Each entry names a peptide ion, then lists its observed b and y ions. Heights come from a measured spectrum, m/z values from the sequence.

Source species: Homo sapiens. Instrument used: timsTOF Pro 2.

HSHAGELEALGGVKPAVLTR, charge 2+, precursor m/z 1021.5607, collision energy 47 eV
1) 276.167 : 915 <y2>
2) 389.251 : 619 <y3>
3) 433.194 : 788 <b4>
4) 490.216 : 380 <b5>
5) 559.356 : 943 <y5>
6) 619.258 : 310 <b6>
7) 656.409 : 788 <y6>
8) 732.342 : 999 <b7>
9) 784.504 : 900 <y7>
10) 861.385 : 535 <b8>
11) 883.572 : 647 <y8>
12) 932.422 : 619 <b9>
13) 940.594 : 788 <y9>
14) 997.615 : 859 <y10>
15) 1045.506 : 746 <b10>
16) 1181.736 : 324 <y12>
17) 1258.617 : 661 <b13>
18) 1386.712 : 520 <b14>
19) 1423.863 : 971 <y14>
20) 1609.927 : 605 <y16>

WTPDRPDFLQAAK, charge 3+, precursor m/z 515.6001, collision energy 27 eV
1) 417.246 : 112 <y4>
2) 523.293 : 187 <y9^2+>
3) 530.330 : 130 <y5>
4) 580.807 : 92 <y10^2+>
5) 629.333 : 999 <y11^2+>
6) 677.398 : 209 <y6>
7) 679.857 : 271 <y12^2+>
8) 792.425 : 114 <y7>
9) 889.478 : 255 <y8>
10) 1128.547 : 130 <b9>

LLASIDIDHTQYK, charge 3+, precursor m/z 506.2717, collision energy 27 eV
1) 310.176 : 331 <y2>
2) 452.730 : 843 <y7^2+>
3) 510.243 : 578 <y8^2+>
4) 539.282 : 422 <y4>
5) 566.785 : 578 <y9^2+>
6) 610.301 : 999 <y10^2+>
7) 613.356 : 260 <b6>
8) 645.820 : 649 <y11^2+>
9) 702.362 : 409 <y12^2+>
10) 904.452 : 376 <y7>
11) 1019.479 : 460 <y8>
12) 1219.595 : 169 <y10>

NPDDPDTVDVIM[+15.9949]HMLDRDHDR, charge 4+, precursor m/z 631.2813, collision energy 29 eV
1) 349.670 : 808 <y5^2+>
2) 427.205 : 573 <y3>
3) 442.157 : 662 <b4>
4) 654.237 : 842 <b6>
5) 671.293 : 876 <y10^2+>
6) 727.835 : 898 <y11^2+>
7) 755.284 : 494 <b7>
8) 777.369 : 797 <y12^2+>
9) 834.883 : 674 <y13^2+>
10) 884.417 : 999 <y14^2+>
11) 969.380 : 550 <b9>
12) 992.454 : 606 <y16^2+>
13) 1040.981 : 640 <y17^2+>

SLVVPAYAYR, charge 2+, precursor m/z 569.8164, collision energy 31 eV
1) 201.123 : 479 <b2>
2) 300.192 : 251 <b3>
3) 496.313 : 683 <b5>
4) 572.283 : 555 <y4>
5) 643.320 : 298 <y5>
6) 740.373 : 999 <y6>
7) 839.441 : 508 <y7>
8) 938.509 : 374 <y8>

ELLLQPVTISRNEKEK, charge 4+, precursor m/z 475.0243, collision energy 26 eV
1) 356.218 : 210 <b3>
2) 445.738 : 623 <y7^2+>
3) 502.280 : 488 <y8^2+>
4) 552.804 : 886 <y9^2+>
5) 597.361 : 173 <b5>
6) 602.338 : 969 <y10^2+>
7) 647.336 : 75 <y5>
8) 650.865 : 999 <y11^2+>
9) 793.482 : 466 <b7>
10) 1003.553 : 383 <y8>
11) 1104.601 : 330 <y9>
12) 1203.669 : 541 <y10>

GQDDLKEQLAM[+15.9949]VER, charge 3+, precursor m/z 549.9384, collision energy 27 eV
1) 304.162 : 253 <y2>
2) 393.685 : 455 <b7^2+>
3) 403.230 : 544 <y3>
4) 416.141 : 264 <b4>
5) 457.714 : 354 <b8^2+>
6) 529.225 : 73 <b5>
7) 550.265 : 780 <y4>
8) 560.295 : 539 <y9^2+>
9) 616.837 : 567 <y10^2+>
10) 621.302 : 741 <y5>
11) 623.293 : 258 <b11^2+>
12) 657.320 : 219 <b6>
13) 674.350 : 657 <y11^2+>
14) 731.864 : 999 <y12^2+>
15) 734.387 : 320 <y6>
16) 786.363 : 354 <b7>
17) 862.445 : 645 <y7>
18) 914.421 : 303 <b8>
19) 991.488 : 393 <y8>
20) 1027.505 : 281 <b9>
21) 1119.583 : 303 <y9>

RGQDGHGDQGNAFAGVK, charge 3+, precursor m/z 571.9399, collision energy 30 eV
1) 303.203 : 491 <y3>
2) 342.188 : 540 <b3>
3) 412.176 : 838 <b8^2+>
4) 446.238 : 733 <y9^2+>
5) 514.237 : 298 <b5>
6) 561.737 : 975 <b11^2+>
7) 592.345 : 370 <y6>
8) 597.256 : 999 <b12^2+>
9) 629.302 : 169 <y13^2+>
10) 651.296 : 403 <b6>
11) 670.790 : 596 <b13^2+>
12) 706.309 : 475 <b14^2+>
13) 706.388 : 467 <y7>
14) 734.819 : 620 <b15^2+>
15) 763.410 : 798 <y8>
16) 823.344 : 604 <b8>
17) 891.468 : 153 <y9>
18) 1006.495 : 354 <y10>
19) 1063.517 : 89 <y11>
20) 1340.573 : 72 <b13>
21) 1372.624 : 72 <y14>

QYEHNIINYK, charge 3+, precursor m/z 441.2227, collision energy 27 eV
1) 310.176 : 321 <y2>
2) 393.182 : 587 <b6^2+>
3) 424.219 : 999 <y3>
4) 515.769 : 629 <y8^2+>
5) 537.303 : 468 <y4>
6) 558.231 : 615 <b4>
7) 597.301 : 328 <y9^2+>
8) 650.387 : 272 <y5>
9) 672.274 : 300 <b5>
10) 764.430 : 147 <y6>

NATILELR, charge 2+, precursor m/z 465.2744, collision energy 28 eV
1) 417.246 : 999 <y3>
2) 530.330 : 941 <y4>
3) 642.346 : 792 <b6>
4) 643.414 : 689 <y5>
5) 744.461 : 666 <y6>
6) 815.499 : 574 <y7>

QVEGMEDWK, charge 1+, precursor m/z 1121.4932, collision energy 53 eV
1) 333.192 : 567 <y2>
2) 357.177 : 506 <b3>
3) 545.239 : 444 <b5>
4) 577.262 : 136 <y4>
5) 674.281 : 679 <b6>
6) 765.324 : 888 <y6>
7) 789.308 : 999 <b7>
8) 894.366 : 839 <y7>
9) 975.388 : 259 <b8>
10) 993.435 : 703 <y8>